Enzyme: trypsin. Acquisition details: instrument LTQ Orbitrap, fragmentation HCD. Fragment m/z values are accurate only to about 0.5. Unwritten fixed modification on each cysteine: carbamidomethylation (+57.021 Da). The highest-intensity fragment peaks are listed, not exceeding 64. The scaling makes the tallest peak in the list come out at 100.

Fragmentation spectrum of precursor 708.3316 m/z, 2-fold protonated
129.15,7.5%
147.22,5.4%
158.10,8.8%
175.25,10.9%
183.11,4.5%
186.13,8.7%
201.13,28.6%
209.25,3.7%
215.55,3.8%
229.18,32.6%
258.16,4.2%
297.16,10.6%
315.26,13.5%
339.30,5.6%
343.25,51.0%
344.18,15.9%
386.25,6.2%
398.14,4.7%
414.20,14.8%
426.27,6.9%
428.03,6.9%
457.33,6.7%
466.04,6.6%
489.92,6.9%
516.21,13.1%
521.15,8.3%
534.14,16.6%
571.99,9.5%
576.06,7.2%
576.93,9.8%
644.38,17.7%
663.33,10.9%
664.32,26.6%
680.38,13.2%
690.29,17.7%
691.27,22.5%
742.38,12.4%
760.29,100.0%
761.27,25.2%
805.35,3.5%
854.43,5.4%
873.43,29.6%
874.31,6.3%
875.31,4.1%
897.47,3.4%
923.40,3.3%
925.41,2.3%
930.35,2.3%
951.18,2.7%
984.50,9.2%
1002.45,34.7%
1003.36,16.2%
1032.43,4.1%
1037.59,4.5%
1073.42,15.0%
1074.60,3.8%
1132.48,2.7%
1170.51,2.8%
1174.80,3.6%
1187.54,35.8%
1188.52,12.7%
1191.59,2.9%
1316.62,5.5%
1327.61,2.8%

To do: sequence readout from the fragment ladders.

With m/z 708.3316 and charge 2+, the precursor has a neutral mass of 1414.649 Da.

In the y series, reading runs from the C-terminus and begins at water plus a proton (19.018):
y1 147.22: +128.20 = K/Q
y? 534.14: +386.92 = residues left unassigned
y? 663.33: +129.19 = E
y? 760.29: +96.96 = P
y? 873.43: +113.14 = L/I
y? 1002.45: +129.02 = E
y? 1073.42: +70.97 = A
y? 1187.54: +114.12 = N
y? 1316.62: +129.08 = E
Taking the last y ion from MH+ leaves 99.04 = V

b ladder from the N-terminus, baseline proton = 1.007:
b2 229.18: +228.17 = a gap (could be D + L/I, or E + V, or M + P, or N + N, in either order)
b3 343.25: +114.07 = N
b4 414.20: +70.95 = A

Reading, N- to C-terminus: VENAELPE<gap 386.92>(K/Q) (unresolved stretches are given as masses). I and L are not distinguished.

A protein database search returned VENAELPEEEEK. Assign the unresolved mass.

Gap 386.92 -> EEE (387.128)
Peptide mass: 1414.646 Da (calculated).

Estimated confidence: very high
Ions assigned: 147.22 -> y1+ +K; 534.14 -> y4+ +EEE; 663.33 -> y5+ +E; 760.29 -> y6+ +P; 873.43 -> y7+ +L; 1002.45 -> y8+ +E; 1073.42 -> y9+ +A; 1187.54 -> y10+ +N; 1316.62 -> y11+ +E; 229.18 -> b2+ +VE; 343.25 -> b3+ +N; 414.20 -> b4+ +A; 129.15 -> y1-H2O+; 258.16 -> y2-H2O+; 516.21 -> y4-H2O+; 742.38 -> y6-H2O+; 984.50 -> y8-H2O+; 1170.51 -> y10-NH3+; 201.13 -> a2+; 315.26 -> a3+; 386.25 -> a4+; 854.43 -> a8+; 761.27 -> y6+ 13C; 874.31 -> y7+ 13C; 1003.36 -> y8+ 13C; 1074.60 -> y9+ 13C; 1188.52 -> y10+ 13C